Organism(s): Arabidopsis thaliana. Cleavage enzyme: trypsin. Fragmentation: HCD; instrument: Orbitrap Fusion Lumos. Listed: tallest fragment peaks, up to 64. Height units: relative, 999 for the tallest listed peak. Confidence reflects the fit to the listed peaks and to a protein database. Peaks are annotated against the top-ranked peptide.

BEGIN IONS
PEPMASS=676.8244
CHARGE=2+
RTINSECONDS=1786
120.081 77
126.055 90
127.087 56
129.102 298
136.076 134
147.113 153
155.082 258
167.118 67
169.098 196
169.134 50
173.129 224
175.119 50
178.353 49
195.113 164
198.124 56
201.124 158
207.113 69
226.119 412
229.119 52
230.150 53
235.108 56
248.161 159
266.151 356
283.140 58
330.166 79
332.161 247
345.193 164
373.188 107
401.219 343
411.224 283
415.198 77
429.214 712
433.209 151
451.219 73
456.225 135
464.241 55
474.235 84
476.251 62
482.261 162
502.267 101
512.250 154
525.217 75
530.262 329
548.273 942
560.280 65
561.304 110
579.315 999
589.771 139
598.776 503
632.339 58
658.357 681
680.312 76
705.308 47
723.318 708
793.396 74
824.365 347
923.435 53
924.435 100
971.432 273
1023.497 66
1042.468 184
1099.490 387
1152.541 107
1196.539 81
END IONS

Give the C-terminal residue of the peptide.
Lysine [K].

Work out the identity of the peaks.
* 147.113 = y1 +K
* 525.217 = y4 +C[Carbamidomethyl]SM
* 723.318 = y6 +PT
* 824.365 = y7 +T
* 971.432 = y8 +F
* 1042.468 = y9 +A
* 1099.490 = y10 +G
* 1196.539 = y11 +P
* 598.776 = y11++
* 705.308 = y6-H2O
* 589.771 = y11-H2O++
* 129.102 = a2
* 226.119 = int. PGA
* 373.188 = int. PGAF
* 474.235 = int. PGAFT
* 120.081 = Imm-F

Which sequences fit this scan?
{"GVPGAFTPTC[Carbamidomethyl]SMK": "99%"}

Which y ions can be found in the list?
y1, y4, y6, y7, y8, y9, y10 and y11.